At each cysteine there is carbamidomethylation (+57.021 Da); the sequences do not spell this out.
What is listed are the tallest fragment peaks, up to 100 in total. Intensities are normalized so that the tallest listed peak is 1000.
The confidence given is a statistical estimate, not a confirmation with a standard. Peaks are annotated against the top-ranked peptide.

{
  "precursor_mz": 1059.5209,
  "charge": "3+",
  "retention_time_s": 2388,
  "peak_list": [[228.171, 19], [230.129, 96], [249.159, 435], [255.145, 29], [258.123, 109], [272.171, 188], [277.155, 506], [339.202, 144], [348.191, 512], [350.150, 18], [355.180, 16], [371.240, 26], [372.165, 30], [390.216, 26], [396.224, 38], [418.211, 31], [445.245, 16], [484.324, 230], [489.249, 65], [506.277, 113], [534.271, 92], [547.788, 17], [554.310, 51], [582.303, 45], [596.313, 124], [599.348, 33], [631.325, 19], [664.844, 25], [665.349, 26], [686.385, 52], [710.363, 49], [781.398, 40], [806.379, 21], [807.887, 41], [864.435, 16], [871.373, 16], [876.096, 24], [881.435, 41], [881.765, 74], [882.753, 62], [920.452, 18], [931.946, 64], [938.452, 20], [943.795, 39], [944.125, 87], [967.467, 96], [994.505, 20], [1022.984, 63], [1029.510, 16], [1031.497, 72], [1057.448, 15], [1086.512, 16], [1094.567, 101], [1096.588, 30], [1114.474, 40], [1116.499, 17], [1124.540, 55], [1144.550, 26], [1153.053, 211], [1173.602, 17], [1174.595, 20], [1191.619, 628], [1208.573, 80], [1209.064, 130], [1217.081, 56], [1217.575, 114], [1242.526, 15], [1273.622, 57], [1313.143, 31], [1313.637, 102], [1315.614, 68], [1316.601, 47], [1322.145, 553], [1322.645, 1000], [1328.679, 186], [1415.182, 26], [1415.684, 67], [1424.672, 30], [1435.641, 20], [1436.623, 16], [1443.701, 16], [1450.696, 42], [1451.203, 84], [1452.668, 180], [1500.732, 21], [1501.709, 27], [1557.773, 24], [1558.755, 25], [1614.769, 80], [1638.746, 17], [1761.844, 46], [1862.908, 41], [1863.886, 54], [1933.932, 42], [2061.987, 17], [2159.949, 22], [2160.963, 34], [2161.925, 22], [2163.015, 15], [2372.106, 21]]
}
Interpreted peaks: none made
Peptide matches: no confident match
Measured neutral mass: 3175.541 Da

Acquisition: organism=Homo sapiens. Sample details: material: cell lysate GST pull-down; extract: GST affinity purification, tryptic peptides. Proteins were digested with trypsin. Acquisition details: instrument Q Exactive, fragmentation HCD.